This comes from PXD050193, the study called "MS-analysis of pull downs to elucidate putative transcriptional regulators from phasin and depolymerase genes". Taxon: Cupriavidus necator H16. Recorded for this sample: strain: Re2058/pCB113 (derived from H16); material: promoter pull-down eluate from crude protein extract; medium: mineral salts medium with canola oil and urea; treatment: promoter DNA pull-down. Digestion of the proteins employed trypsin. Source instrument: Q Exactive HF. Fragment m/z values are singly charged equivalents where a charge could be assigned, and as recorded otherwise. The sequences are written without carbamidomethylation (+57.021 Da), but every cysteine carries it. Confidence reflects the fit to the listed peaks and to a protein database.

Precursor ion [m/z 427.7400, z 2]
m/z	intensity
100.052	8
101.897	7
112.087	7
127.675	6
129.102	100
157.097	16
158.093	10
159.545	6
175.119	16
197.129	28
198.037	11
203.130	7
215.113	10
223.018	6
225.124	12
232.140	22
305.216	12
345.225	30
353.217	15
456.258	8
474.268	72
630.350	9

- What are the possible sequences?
  - (-17.03)-QLGVELGR [99%]

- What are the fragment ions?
  129.102 int(GV-CO) | 474.268 y(4) | 345.225 y(3) | 197.129 a(2) | 232.140 y(2) | 175.119 y(1) | 157.097 int(GV) | 225.124 b(2) | 215.113 y(2)-NH3 | 158.093 y(1)-NH3 | 630.350 y(6) | 456.258 y(4)-H2O | 112.087 R-NH3 immonium